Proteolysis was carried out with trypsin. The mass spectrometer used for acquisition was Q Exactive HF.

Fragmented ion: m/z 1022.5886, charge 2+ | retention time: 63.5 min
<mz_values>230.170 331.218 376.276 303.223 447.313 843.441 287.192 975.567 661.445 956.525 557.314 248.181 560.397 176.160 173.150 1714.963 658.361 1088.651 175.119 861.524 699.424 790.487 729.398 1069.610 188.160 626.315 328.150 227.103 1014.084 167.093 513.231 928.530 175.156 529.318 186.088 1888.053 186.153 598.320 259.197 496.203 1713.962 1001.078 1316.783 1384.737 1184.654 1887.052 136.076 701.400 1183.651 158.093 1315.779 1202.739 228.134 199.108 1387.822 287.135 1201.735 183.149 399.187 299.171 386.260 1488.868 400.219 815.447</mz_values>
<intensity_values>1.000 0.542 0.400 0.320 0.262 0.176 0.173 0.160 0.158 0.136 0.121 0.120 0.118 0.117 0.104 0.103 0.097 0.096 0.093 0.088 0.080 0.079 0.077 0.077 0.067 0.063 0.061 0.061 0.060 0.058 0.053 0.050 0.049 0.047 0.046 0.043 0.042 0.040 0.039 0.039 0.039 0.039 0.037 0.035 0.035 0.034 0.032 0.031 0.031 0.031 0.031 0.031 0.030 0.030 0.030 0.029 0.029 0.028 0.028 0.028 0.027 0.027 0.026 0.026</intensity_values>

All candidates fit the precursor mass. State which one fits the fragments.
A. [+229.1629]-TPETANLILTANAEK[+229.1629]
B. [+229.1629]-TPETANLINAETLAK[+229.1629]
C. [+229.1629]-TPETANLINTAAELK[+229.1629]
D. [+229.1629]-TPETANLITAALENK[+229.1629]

The answer is [+229.1629]-TPETANLINAETLAK[+229.1629], option B.

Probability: 99%
Peak assignments:
cleaved tag: 230.170
b1: 331.218
y1: 376.276
a1: 303.223
y2: 447.313
b6: 843.441
y7: 975.567
y4: 661.445
b7: 956.525
b3: 557.314
y3: 560.397
b4: 658.361
y8: 1088.651
y6: 861.524
y5: 790.487
b5: 729.398
b8: 1069.610
int. PETANL: 626.315
int. PET: 328.150
int. PE: 227.103
prec-NH3²⁺: 1014.084
int. PETAN: 513.231
a7: 928.530
a3: 529.318
int. AN: 186.088
y14: 1713.962
y10+i: 1316.783
b9+i: 1184.654
a5: 701.400
b9: 1183.651
int. AN-CO: 158.093
y10: 1315.779
y9+i: 1202.739
int. NL: 228.134
int. PE-CO: 199.108
int. TAN: 287.135
y9: 1201.735
int. PETA: 399.187
int. ANL: 299.171
int. TANL: 400.219
a6: 815.447